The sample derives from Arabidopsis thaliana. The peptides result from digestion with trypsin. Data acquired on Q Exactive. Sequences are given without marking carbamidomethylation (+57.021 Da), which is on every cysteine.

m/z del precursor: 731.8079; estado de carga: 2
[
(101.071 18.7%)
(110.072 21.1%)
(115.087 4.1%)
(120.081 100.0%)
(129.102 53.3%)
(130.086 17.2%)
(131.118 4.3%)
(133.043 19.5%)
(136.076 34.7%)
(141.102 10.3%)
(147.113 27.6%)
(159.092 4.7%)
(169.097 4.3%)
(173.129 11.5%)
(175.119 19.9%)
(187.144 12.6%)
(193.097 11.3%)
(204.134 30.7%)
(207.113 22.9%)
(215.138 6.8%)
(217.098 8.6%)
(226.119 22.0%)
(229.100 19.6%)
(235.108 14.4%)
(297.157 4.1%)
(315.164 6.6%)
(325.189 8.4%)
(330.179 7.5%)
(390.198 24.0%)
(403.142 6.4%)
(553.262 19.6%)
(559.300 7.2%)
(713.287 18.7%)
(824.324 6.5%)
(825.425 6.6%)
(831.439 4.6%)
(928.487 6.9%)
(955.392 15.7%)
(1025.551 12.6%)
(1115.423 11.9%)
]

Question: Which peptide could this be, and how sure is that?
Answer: FSLCNQCYGEGK
ID confidence: very high

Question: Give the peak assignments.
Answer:
101.071 → Q immonium
120.081 → F immonium
129.102 → y1-18
130.086 → y1-17
133.043 → C(cam) immonium
136.076 → Y immonium
147.113 → y1
204.134 → y2
207.113 → a2
217.098 → b2-18
235.108 → b2
315.164 → y3-18
330.179 → b3-18
390.198 → y4
403.142 → internal CNQ
553.262 → y5
713.287 → y6
824.324 → y7-17
955.392 → y8
1115.423 → y9

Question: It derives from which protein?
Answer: Uncharacterized TPR repeat-containing protein At1g05150 (At1g05150, O23052), residues 757 to 768.

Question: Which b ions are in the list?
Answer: b2.

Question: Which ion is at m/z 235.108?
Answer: For m/z 235.108, the assignment is b2: the first 2 residues (FS), charge 1+.